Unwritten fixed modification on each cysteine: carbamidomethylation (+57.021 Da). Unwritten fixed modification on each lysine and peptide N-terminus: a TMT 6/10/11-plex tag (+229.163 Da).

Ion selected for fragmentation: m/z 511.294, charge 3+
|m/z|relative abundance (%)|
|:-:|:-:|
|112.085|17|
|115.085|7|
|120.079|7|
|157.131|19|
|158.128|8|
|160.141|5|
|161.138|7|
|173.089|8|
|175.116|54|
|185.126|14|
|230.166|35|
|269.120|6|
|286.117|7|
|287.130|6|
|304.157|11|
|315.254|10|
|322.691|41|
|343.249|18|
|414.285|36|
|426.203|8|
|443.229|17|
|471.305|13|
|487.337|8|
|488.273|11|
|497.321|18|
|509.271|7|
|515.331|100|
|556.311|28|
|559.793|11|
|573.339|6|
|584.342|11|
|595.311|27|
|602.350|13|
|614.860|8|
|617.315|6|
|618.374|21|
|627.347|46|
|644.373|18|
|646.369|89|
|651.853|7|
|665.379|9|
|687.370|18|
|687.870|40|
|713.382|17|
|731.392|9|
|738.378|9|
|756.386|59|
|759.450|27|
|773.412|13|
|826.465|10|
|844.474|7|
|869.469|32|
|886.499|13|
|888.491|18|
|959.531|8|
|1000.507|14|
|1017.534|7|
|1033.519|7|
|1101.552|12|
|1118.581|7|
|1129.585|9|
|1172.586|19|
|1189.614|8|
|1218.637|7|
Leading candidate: LATMLEALRER
Confidence: 99%
PTMs: only the fixed ones
Calculated monoisotopic mass: 1530.8755 Da
Cleavages seen: 9 of 10
Precursor neutral mass: 1530.860 Da
Peak identities: 112.085 is immonium R-NH3, 157.131 is AL-CO internal, 173.089 is AT internal, 175.116 is y1, 185.126 is AL internal, 230.166 is tag ion, 287.130 is y2-NH3, 304.157 is y2, 315.254 is a1, 322.691 is y5++, 343.249 is b1, 414.285 is b2, 443.229 is y3-NH3, 487.337 is a3, 497.321 is b3-H2O, 509.271 is y8++, 515.331 is b3, 556.311 is y4-NH3, 559.793 is y9++, 573.339 is y4, 595.311 is y10++, 614.860 is b9++, 618.374 is a4, 627.347 is y5-NH3, 644.373 is y5, 646.369 is b4, 756.386 is y6-NH3, 759.450 is b5, 773.412 is y6, 869.469 is y7-NH3, 886.499 is y7, 888.491 is b6, 959.531 is b7, 1000.507 is y8-NH3, 1017.534 is y8, 1101.552 is y9-NH3, 1118.581 is y9, 1172.586 is y10-NH3, 1189.614 is y10

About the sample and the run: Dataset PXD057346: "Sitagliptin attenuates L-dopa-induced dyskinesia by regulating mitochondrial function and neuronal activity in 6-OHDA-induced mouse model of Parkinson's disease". The origin of the sample is Mus musculus. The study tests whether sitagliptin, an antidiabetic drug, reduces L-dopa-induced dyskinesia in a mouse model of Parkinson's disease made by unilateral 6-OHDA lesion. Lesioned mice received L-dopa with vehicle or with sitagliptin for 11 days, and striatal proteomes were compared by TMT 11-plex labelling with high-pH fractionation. The sample: run type: fraction series; material: striatum; mixed conditions: vehicle + L-dopa and sitagliptin + L-dopa; fraction: fraction 01. Cleaved with trypsin. Instrument: Orbitrap Exploris 240; fragmentation: HCD.